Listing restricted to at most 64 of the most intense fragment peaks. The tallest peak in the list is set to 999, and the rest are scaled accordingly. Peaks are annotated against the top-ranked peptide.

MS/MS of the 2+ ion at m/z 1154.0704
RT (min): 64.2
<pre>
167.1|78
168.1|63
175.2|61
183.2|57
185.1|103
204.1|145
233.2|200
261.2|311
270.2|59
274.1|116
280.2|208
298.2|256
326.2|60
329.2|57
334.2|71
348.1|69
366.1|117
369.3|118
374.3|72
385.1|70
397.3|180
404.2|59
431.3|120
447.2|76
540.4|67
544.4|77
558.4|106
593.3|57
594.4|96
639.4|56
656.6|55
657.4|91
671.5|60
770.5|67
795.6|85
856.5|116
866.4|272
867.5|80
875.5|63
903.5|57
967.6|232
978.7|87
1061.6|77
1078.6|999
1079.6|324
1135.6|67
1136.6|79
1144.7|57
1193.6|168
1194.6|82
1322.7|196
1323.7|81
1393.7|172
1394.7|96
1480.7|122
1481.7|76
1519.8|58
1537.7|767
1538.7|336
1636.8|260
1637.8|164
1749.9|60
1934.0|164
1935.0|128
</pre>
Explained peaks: {"y1 +R": 175.2, "y4 +GAQ": 431.3, "y5 +Y": 594.4, "y7 +NS": 795.6, "y8 +A": 866.4, "y10 +PD": 1078.6, "y11 +D": 1193.6, "y12 +E": 1322.7, "y13 +A": 1393.7, "y14 +S": 1480.7, "y15 +G": 1537.7, "y16 +V": 1636.8, "y17 +L": 1749.9, "y17²⁺": 875.5, "b2 +FL": 261.2, "b5 +LPS": 558.4, "b6 +L": 671.5, "b7 +V": 770.5, "y10-NH3": 1061.6, "y15-H2O": 1519.8, "b5-H2O": 540.4, "b10-H2O": 967.6, "a2": 233.2, "y19 or b19": 1934.0, "y8 M+1": 867.5, "y10 M+1": 1079.6, "y11 M+1": 1194.6, "y12 M+1": 1323.7, "y13 M+1": 1394.7, "y14 M+1": 1481.7, "y15 M+1": 1538.7, "y16 M+1": 1637.8}
Hits:
1. FLLPSLVGSAEDPDANSYGAQR, confident
Elemental formula: C101H155N27O35
Calculated monoisotopic mass: 2306.1179 Da
Intensity explained: 67%
Cleavages seen: 14 of 21
Protein: EF-hand domain-containing protein (Tb09.160.3020, Q38F99)
Protein positions: 287-308
Species: Trypanosoma brucei
Neutral mass: 2306.126 Da

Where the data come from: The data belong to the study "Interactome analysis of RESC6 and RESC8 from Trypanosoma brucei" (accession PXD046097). Sample species: Trypanosoma brucei. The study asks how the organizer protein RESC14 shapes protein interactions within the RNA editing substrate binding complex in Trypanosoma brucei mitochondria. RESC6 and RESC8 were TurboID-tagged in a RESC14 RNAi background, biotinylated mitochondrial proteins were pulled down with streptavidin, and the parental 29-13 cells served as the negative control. The sample: strain: procyclic form 29-13; material: mitochondrial extract; extract: streptavidin pulldown of biotinylated proteins; genotype: RESC8-TurboID, RESC14 RNAi. Digestion was done with trypsin. MS instrument: Orbitrap Fusion Lumos | fragmentation: HCD. Low-resolution MS/MS; allow 0.5 m/z on fragment masses.